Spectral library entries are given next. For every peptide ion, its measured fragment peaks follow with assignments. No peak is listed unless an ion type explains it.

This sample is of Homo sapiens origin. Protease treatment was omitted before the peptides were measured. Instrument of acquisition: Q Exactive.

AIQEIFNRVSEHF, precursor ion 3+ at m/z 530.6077
  101.070[0.088] = Q immonium
  102.056[0.017] = E immonium
  110.072[0.520] = H immonium
  120.081[0.146] = F immonium
  157.134[1.000] = a2
  166.087[0.034] = y1
  185.129[0.185] = b2
  230.114[0.056] = int QE-CO
  240.097[0.030] = int QE-H2O
  242.149[0.023] = int IQ
  258.108[0.087] = int QE
  303.146[0.186] = y2
  313.187[0.014] = b3
  371.193[0.030] = int IQE
  435.719[0.019] = y7-H2O²⁺
  519.218[0.020] = y4
  694.338[0.156] = y11-H2O²⁺
  870.419[0.039] = y7-H2O
  888.433[0.188] = y7
  1277.628[0.604] = y10
  1387.671[0.506] = y11-H2O
  1388.664[0.944] = y11-NH3
  1405.688[0.929] = y11
Confidence: 99%

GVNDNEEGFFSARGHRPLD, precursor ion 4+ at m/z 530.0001
  102.054[0.089] = E immonium
  110.072[0.031] = H immonium
  112.087[0.015] = R-NH3 immonium
  120.081[0.357] = F immonium
  129.102[0.418] = a2
  157.097[0.098] = b2
  202.081[0.019] = int ND-CO
  230.077[0.079] = int ND
  461.252[0.018] = y8²⁺
  473.163[0.020] = int NDNE
  671.836[0.027] = y12-NH3²⁺
  694.362[0.025] = y6
  1008.527[0.283] = y9
  1155.601[0.511] = y10
  1302.662[0.132] = y11
  1359.691[1.000] = y12
  1488.736[0.339] = y13
  1617.782[0.115] = y14
  1731.812[0.138] = y15
Confidence: 99%

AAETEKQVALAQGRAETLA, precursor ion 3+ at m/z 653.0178
  102.056[0.050] = E immonium
  115.087[0.162] = a2
  143.082[0.165] = b2
  203.139[0.094] = y2
  415.222[0.064] = y4-H2O
  427.265[0.065] = int KQVA
  429.222[0.048] = b8²⁺
  502.216[0.088] = b5
  512.774[0.058] = b10-NH3²⁺
  630.310[0.052] = b6
  717.386[0.271] = y7
  758.367[0.283] = b7
  828.422[0.237] = y8-NH3
  845.452[0.355] = y8
  857.423[0.082] = b8
  916.479[0.474] = y9
  928.470[0.332] = b9
  934.487[0.069] = b18²⁺
  1029.558[0.142] = y10
  1653.854[0.609] = b16
  1736.892[0.935] = b17-H2O
  1754.903[1.000] = b17
Confidence: 99%

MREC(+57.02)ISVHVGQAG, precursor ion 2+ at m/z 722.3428
  110.072[0.103] = H immonium
  285.156[0.015] = int VGQ
  568.282[0.025] = y6
  713.340[0.016] = p-H2O²⁺
  777.340[0.015] = b6
  848.410[0.054] = a7
  876.406[0.144] = b7
  1013.454[0.336] = b8
  1169.552[0.096] = b10
  1269.607[0.090] = a11
  1297.613[0.180] = b11
  1368.646[0.104] = b12
  1443.683[1.000] = p
Confidence: 99%